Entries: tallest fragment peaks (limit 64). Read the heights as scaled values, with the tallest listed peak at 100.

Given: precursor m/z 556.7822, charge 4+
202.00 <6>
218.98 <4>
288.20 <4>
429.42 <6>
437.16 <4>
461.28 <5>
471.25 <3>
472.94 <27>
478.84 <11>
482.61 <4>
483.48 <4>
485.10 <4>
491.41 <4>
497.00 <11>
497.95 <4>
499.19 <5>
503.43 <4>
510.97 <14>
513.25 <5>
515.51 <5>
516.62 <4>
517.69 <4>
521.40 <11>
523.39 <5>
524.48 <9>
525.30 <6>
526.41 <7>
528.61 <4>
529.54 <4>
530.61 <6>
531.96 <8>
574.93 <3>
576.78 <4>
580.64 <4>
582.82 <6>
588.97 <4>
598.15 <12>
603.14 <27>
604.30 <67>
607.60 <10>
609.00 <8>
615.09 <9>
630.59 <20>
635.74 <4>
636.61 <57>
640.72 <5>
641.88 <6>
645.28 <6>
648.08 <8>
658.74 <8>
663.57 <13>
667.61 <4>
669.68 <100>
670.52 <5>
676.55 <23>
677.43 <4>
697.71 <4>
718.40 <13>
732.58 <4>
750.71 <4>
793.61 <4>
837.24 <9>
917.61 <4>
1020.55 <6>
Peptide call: AM[Oxidation]VPHSSM[Oxidation]FIFSTTNPIRR
Confidence: 99%
Mods: oxidation on M2 and oxidation on M8
Calculated monoisotopic mass: 2223.0929 Da
Intensity explained: 53%
Bonds covered: 9 of 18
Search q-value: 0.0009
Protein match: Voltage-dependent R-type calcium channel subunit alpha-1E (Cacna1e, Q61290)
Neutral mass: 2223.100 Da
Residues the ladder does not order: S7-M8, I10-F11, S12-R19
Fragment matches: 472.94 y8++ | 603.14 y10++ | 676.55 y11++ | 793.61 y13++ | 837.24 y14++ | 604.30 y15+++ | 636.61 y16+++ | 669.68 y17+++ | 718.40 y18+++ | 218.98 b2 | 1020.55 b9 | 510.97 b9++

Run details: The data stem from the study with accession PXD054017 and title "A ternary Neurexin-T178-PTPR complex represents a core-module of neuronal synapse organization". Organisms in this study: Mus musculus and Rattus norvegicus. Recorded for this sample: material: brain membrane fraction; treatment: affinity purification with anti-CAC1E; method: Orbitrap Elite, CID top10. Digestion protease: trypsin. Fragmentation | CID. Low-resolution MS/MS; allow 0.5 m/z on fragment masses.